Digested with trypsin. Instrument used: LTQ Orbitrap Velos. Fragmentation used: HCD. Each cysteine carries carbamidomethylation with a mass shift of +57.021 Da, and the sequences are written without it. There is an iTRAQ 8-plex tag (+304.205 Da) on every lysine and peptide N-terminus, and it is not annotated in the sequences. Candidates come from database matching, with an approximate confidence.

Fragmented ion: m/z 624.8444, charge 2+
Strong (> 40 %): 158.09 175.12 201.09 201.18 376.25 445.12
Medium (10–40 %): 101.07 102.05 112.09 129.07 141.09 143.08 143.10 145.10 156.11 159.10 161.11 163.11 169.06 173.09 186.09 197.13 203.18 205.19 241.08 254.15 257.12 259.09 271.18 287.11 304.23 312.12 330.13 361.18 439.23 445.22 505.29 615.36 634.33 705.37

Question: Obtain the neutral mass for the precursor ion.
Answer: The m/z less the proton mass (1.00728), all multiplied by 2, is 1247.674 Da.

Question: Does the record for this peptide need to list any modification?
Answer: Nope.

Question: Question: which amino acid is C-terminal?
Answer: Arginine [R].

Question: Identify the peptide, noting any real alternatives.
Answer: {"AEEAAGQLR": 0.99}

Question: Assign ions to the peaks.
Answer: y1 at 175.12, y1-NH3 at 158.09, b1 at 376.25, b3 at 634.33, EEA internal at 330.13, y2-NH3 at 271.18, EEA-H2O internal at 312.12, immonium Q at 101.07, AGQ internal at 257.12, b2 at 505.29, immonium E at 102.05, immonium R-NH3 at 112.09, y6 at 615.36, b4 at 705.37

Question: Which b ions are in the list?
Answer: b1, b2, b3 and b4.

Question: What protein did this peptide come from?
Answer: Retinol dehydrogenase 14 (Rdh14, A6HAN7, Rattus norvegicus), residues 81 to 89.

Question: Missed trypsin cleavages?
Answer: None present.